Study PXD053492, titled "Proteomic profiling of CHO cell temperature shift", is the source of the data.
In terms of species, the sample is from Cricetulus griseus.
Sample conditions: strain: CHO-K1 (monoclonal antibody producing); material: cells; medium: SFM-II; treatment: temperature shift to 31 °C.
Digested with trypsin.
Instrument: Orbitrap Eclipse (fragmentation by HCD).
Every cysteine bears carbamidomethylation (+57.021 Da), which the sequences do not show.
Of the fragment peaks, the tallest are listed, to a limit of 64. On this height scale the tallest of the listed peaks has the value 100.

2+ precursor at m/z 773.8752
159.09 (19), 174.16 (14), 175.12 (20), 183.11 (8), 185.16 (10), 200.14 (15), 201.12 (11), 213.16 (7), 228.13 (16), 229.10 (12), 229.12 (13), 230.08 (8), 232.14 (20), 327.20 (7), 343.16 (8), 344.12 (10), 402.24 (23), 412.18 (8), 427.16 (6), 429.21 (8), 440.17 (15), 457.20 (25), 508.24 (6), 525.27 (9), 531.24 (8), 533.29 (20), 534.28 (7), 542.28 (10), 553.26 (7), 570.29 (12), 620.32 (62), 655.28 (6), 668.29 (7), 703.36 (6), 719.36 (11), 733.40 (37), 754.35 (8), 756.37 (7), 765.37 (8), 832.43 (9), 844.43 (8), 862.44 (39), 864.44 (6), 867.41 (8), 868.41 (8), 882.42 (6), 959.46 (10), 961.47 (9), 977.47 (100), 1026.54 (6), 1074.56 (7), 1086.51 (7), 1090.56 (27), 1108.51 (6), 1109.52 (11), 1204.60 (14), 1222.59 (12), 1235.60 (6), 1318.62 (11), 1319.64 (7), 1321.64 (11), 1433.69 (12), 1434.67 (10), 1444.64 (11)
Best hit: IDNNLDELSMGLGR
Confidence: confident
Mods: none | Observed mass: 1545.736 Da | Stretches of unproven order: I1-D2, G11-L12
Peak identities:
- y1, 175.12
- int(NL-CO), 200.14
- a2, 201.12
- int(NL), 228.13
- b2, 229.12
- int(DN), 230.08
- y2, 232.14
- b3, 343.16
- int(DNN), 344.12
- y4, 402.24
- a4, 429.21
- b4-NH3, 440.17
- b4, 457.20
- y5, 533.29
- b5-NH3, 553.26
- b5, 570.29
- y6, 620.32
- y7, 733.40
- precursor-NH3 2+, 765.37
- y8-H2O, 844.43
- y8, 862.44
- y9-H2O, 959.46
- y9, 977.47
- y10, 1090.56
- y11, 1204.60